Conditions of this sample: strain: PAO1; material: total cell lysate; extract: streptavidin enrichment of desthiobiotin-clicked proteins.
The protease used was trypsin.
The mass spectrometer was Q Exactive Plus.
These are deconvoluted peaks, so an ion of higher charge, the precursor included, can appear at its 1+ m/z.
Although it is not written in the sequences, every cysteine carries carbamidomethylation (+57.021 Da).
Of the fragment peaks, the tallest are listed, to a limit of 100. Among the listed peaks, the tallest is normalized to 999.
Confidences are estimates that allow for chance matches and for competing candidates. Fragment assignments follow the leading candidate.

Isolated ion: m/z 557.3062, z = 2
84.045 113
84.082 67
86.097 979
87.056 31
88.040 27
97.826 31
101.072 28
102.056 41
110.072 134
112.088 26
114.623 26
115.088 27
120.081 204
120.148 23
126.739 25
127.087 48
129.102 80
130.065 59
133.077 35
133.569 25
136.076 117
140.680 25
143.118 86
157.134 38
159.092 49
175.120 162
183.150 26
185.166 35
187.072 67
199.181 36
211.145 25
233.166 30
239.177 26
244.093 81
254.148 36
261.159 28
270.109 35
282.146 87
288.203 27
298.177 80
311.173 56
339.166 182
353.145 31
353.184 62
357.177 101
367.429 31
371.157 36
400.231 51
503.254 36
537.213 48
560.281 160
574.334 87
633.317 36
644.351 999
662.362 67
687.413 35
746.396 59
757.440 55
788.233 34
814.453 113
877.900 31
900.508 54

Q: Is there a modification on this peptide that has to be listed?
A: No modification to report.

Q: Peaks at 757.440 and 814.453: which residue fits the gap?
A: The spacing comes out at 57.013. That corresponds to glycine (G), residue mass 57.021.

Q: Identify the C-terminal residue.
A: Arginine, written R.

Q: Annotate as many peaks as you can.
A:
84.05 → immonium E-H2O
86.10 → immonium L/I
101.07 → immonium Q
102.06 → a1
112.09 → immonium R-NH3
120.08 → immonium F
175.12 → y1
183.15 → internal IP-CO
187.07 → b2
211.15 → internal IP
282.15 → b3-H2O
339.17 → b4-H2O
357.18 → b4
400.23 → y3
644.35 → y5
757.44 → y6
814.45 → y7

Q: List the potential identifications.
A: EGIGIPFPQR (high, 99%)

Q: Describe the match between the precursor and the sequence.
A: Using the theoretical m/z of 557.3062, one obtains an error of 0.0 ppm.

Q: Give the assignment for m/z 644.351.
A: m/z 644.351: y5, the last 5 residues (PFPQR), charge 1+.

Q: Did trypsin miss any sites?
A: Count: 0.

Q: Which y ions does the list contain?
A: y1, y3, y5, y6 and y7.